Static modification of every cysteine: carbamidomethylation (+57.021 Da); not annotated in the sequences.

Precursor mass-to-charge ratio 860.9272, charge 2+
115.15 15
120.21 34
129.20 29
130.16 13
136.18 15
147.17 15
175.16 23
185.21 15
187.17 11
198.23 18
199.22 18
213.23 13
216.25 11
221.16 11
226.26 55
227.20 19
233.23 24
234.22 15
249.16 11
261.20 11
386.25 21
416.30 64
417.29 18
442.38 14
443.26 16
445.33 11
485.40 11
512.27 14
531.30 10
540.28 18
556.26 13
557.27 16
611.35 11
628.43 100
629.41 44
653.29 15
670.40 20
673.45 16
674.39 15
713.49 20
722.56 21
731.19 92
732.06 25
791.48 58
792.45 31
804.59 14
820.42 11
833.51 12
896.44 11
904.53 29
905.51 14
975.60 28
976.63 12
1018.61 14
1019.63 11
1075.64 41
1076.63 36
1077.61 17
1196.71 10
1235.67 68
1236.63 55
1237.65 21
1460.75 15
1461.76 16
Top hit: LFPQCGNLYPDGLAR
Confidence: almost certain, 99%
Other possibilities: nothing close
Theoretical neutral mass: 1719.8403 Da; Bonds covered: 11 of 14; Source protein: V-type proton ATPase subunit (A0A913WS58); Location: 245-259; Taxon: Exaiptasia diaphana; Order taken from the database: P3-Q4, G12-A14
Interpreted peaks: imm F (120.21); imm Y (136.18); y1 (175.16); a2 (233.23); b2 (261.20); y4 (416.30); y4+i (417.29); y5 (531.30); y6-NH3 (611.35); y6 (628.43); y6+i (629.41); y13^2 (731.19); y7 (791.48); y7+i (792.45); y14^2 (804.59); y8 (904.53); y8+i (905.51); y9 (1018.61); y9+i (1019.63); y10 (1075.64); y10+i (1076.63); y11 (1235.67); y11+i (1236.63); y13 (1460.75); y13+i (1461.76)

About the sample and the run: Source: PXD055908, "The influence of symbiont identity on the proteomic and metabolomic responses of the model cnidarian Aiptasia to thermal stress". The sample originates from Exaiptasia diaphana. The protease used was trypsin. Note that the data were acquired on Orbitrap Fusion Lumos with HCD fragmentation. Fragments were measured at unit resolution, so match them within 0.5 m/z.